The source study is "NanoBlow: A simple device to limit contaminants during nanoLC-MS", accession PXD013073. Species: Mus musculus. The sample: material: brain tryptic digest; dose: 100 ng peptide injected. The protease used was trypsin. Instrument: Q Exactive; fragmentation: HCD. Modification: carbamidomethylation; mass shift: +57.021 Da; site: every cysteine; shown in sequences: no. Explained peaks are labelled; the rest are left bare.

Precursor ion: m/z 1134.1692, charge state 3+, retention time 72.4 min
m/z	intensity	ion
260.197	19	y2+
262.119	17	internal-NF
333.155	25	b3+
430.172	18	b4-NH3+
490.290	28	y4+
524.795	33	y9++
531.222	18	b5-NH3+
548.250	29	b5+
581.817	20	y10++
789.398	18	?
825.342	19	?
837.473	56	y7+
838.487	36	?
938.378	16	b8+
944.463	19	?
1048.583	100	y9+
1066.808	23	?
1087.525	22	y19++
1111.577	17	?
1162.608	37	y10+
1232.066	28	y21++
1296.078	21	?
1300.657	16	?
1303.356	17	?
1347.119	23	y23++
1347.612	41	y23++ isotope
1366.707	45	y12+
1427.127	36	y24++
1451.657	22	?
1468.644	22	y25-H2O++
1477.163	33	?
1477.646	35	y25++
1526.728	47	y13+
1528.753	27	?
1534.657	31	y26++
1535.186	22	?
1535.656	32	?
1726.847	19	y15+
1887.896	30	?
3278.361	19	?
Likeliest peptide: ANFNTCTECQ[Deamidated]STVCSLCGFNPNPHLTEIK
P(correct): 98%
Other candidates: -
PTMs: deamidation on Q10
Chemical formula: C141H218N40O50S4
Calculated mass: 3399.4628 Da
Precursor error: +6.7 ppm
Share of listed intensity explained: 67%
Bonds covered: 14 of 28
Source protein: Protein piccolo (Pclo, Q9QYX7)
Observed mass: 3399.486 Da